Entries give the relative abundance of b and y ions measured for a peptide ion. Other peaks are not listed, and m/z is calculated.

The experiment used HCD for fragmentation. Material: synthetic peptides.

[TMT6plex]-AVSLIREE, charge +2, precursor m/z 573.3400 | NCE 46
148.060  50 y1
301.207  370 b1
400.276  350 b2
433.204  100 y3
435.292  40 b6^2
487.308  999 b3
546.288  60 y4
600.392  539 b4
659.372  40 y5
713.476  100 b5
746.404  100 y6
845.473  50 y7

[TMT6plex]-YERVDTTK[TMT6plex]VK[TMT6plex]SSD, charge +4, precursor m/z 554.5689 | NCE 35
134.045  10 y1
221.077  20 y2
339.692  150 b3^2
389.226  20 b4^2
393.234  40 b1
446.740  999 b5^2
484.613  10 b8^3
497.264  30 b6^2
522.276  90 b2
561.350  90 y6^2
565.333  100 y11^3
608.347  20 y12^3
611.874  100 y7^2
662.398  739 y8^2
665.367  70 y4
719.911  110 y9^2
764.435  30 y5
769.445  70 y10^2

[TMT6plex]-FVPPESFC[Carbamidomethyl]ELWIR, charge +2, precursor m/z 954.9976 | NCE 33
175.119  80 y1
288.203  20 y2
377.239  759 b1
474.282  20 y3
476.307  999 b2
573.360  20 b3
587.366  70 y4
668.821  50 y10^2
716.409  10 y5
717.348  280 y11^2
799.455  50 b5
876.440  10 y6
886.487  20 b6
1023.508  10 y7
1033.556  20 b7
1110.540  60 y8
1239.583  20 y9
1322.629  20 b9
1336.635  70 y10
1433.688  470 y11
1435.713  30 b10
1532.757  50 y12

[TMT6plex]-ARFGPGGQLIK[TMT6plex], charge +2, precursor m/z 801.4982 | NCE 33
301.207  80 b1
376.276  999 y1
457.308  200 b2
489.360  230 y2
500.780  70 b8^2
557.322  170 b9^2
602.444  120 y3
604.377  80 b3
613.864  180 b10^2
651.398  70 y10^2
661.398  70 b4
730.502  20 y4
787.524  60 y5
815.473  30 b6
844.545  30 y6
872.494  30 b7
941.598  100 y7
998.620  110 y8
1000.553  40 b8
1113.637  90 b9
1145.688  150 y9
1226.721  250 b10

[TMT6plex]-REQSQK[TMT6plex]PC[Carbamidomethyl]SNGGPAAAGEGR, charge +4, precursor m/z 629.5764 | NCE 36
175.119  30 y1
232.140  250 y2
364.688  230 y8^2
405.912  60 b6^3
418.204  220 y4
489.242  400 y5
520.617  60 b9^3
558.631  130 b10^3
560.279  509 y6
577.638  230 b11^3
596.646  579 b12^3
608.364  110 b6^2
628.997  999 b13^3
631.316  320 y7
650.789  50 y14^2
652.676  519 b14^3
676.355  260 b15^3
700.034  80 b16^3
719.041  50 b17^3
728.369  330 y8
762.055  100 b18^3
780.422  40 b9^2
781.062  120 b19^3
785.390  90 y9
829.418  40 y15^2
837.443  140 b10^2
842.411  130 y10
865.954  150 b11^2
894.465  470 b12^2
956.454  50 y11
978.510  80 b14^2
1300.570  50 y14

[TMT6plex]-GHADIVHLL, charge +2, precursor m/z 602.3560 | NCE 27
245.186  20 y2
305.661  10 b4^2
362.203  70 b5^2
382.245  170 y3
411.737  70 b6^2
480.267  999 b7^2
481.313  20 y4
536.809  490 b8^2
594.397  30 y5
610.315  110 b4
723.399  80 b5
822.467  300 b6
959.526  20 b7

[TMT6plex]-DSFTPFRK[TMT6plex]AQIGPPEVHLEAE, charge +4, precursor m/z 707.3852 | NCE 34
148.060  43 y1
219.098  54 y2
345.197  33 b1
461.224  11 y4
546.312  22 b10^3
579.298  22 b3
584.007  22 b11^3
598.283  22 y5
603.014  119 b12^3
635.365  65 b13^3
667.716  11 b14^3
680.345  22 b4
710.730  999 b15^3
743.753  858 b16^3
789.439  98 b17^3
818.964  22 b10^2
875.506  22 b11^2
904.017  22 b12^2
1065.591  98 b15^2
1115.125  33 b16^2

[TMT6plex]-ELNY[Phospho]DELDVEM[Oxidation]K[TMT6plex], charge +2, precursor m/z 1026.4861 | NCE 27
359.213  809 b1
376.276  589 y1
472.297  619 b2
523.311  480 y2
586.340  310 b3
652.354  400 y3
751.422  999 y4
829.369  250 b4
866.449  320 y5
944.396  859 b5
979.533  310 y6
1073.439  280 b6
1108.576  529 y7
1186.523  190 b7
1223.603  90 y8
1301.550  899 b8
1400.618  230 b9
1466.632  110 y9
1529.661  260 b10
1580.675  180 y10
1693.759  220 y11

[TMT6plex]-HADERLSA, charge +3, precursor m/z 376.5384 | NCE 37
177.087  150 y2
184.118  709 b1^2
219.637  40 b2^2
277.150  270 b3^2
341.672  70 b4^2
367.229  999 b1
419.722  250 b5^2
438.266  90 b2
446.272  120 y4
476.264  10 b6^2
519.780  10 b7^2
553.293  170 b3
575.315  390 y5
682.336  50 b4
690.342  240 y6
761.379  60 y7

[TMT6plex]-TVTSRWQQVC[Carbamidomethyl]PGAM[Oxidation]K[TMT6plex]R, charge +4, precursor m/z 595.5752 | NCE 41
175.119  788 y1
266.692  423 y2^2
331.218  384 b1
387.737  327 b5^2
430.286  461 b2
452.765  96 y6^2
480.777  115 b6^2
531.334  384 b3
532.781  38 y7^2
544.806  596 b7^2
582.315  58 y8^2
608.835  999 b8^2
618.366  173 b4
646.344  38 y9^2
658.370  615 b9^2
710.374  77 y10^2
738.385  480 b10^2
815.422  519 b12^2
850.941  115 b13^2
924.458  38 b14^2

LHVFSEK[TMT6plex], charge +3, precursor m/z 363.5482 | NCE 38
251.150  809 b2
350.219  440 b3
376.276  999 y1
497.287  20 b4
505.318  120 y2
584.319  20 b5
592.350  20 y3

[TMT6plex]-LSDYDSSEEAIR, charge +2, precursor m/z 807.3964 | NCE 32
175.119  589 y1
288.203  50 y2
343.254  440 b1
359.240  350 y3
430.286  130 b2
488.283  320 y4
545.313  849 b3
617.325  30 y5
704.357  60 y6
708.377  100 b4
791.389  999 y7
823.404  779 b5
906.416  110 y8
910.436  140 b6
997.468  130 b7
1069.480  689 y9
1126.510  260 b8
1184.507  110 y10
1255.553  280 b9
1271.539  490 y11
1326.590  290 b10
1439.674  180 b11

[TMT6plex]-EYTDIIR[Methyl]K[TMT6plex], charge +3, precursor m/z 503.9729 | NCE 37
273.700  20 y2^2
330.242  20 y3^2
359.213  110 b1
376.276  300 y1
386.784  999 y4^2
444.297  20 y5^2
494.821  20 y6^2
522.276  40 b2
567.821  20 b7^2
576.353  70 y7^2
623.324  20 b3
738.351  330 b4
851.435  80 b5
964.519  20 b6